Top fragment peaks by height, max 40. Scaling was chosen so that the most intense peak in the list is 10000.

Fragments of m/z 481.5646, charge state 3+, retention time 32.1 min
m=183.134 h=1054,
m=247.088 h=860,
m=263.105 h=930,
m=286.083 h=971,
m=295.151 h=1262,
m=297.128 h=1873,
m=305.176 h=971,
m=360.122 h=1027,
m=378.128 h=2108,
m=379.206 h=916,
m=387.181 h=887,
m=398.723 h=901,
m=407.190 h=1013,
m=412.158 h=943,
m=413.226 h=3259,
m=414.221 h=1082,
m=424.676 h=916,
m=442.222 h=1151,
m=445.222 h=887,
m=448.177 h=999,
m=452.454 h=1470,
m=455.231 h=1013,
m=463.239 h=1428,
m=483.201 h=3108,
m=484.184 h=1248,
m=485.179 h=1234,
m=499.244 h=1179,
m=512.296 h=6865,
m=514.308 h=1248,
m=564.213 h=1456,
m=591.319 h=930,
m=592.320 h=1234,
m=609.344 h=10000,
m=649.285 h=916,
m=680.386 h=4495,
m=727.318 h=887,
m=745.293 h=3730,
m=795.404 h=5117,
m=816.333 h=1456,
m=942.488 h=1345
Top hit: QAWDFDAPVTHR (99%)
Mods: none; Elemental formula: C65H91N19O19; Calculated monoisotopic mass: 1441.6739 Da; Precursor error: -1.3 ppm; Protein: Lipopolysaccharide biosynthesis protein (CCNA_00667, A0A0H3C6B7); Protein positions: 110-121; Measured neutral mass: 1441.672 Da; Residues the ladder does not order: Q1-D4, T10-R12
Fragment ions:
m=183.134 h=1054 = none,
m=247.088 h=860 = none,
m=263.105 h=930 = internal DF,
m=286.083 h=971 = none,
m=295.151 h=1262 = y2-NH3,
m=297.128 h=1873 = none,
m=305.176 h=971 = y5++,
m=360.122 h=1027 = none,
m=378.128 h=2108 = internal DFD,
m=379.206 h=916 = none,
m=387.181 h=887 = none,
m=398.723 h=901 = none,
m=407.190 h=1013 = none,
m=412.158 h=943 = none,
m=413.226 h=3259 = y3,
m=414.221 h=1082 = none,
m=424.676 h=916 = none,
m=442.222 h=1151 = none,
m=445.222 h=887 = none,
m=448.177 h=999 = none,
m=452.454 h=1470 = none,
m=455.231 h=1013 = none,
m=463.239 h=1428 = y8-NH3++,
m=483.201 h=3108 = b4-H2O,
m=484.184 h=1248 = b4-NH3,
m=485.179 h=1234 = none,
m=499.244 h=1179 = none,
m=512.296 h=6865 = y4,
m=514.308 h=1248 = none,
m=564.213 h=1456 = internal WDFD,
m=591.319 h=930 = none,
m=592.320 h=1234 = y5-NH3,
m=609.344 h=10000 = y5,
m=649.285 h=916 = none,
m=680.386 h=4495 = y6,
m=727.318 h=887 = none,
m=745.293 h=3730 = b6-H2O,
m=795.404 h=5117 = y7,
m=816.333 h=1456 = b7-H2O,
m=942.488 h=1345 = y8

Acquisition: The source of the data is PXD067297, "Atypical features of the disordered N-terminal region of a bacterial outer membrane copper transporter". The sample under study is from Caulobacter vibrioides NA1000. Sample conditions: strain: NA1000; medium: PYE. Enzyme used for proteolysis: trypsin. The instrument used was timsTOF Pro.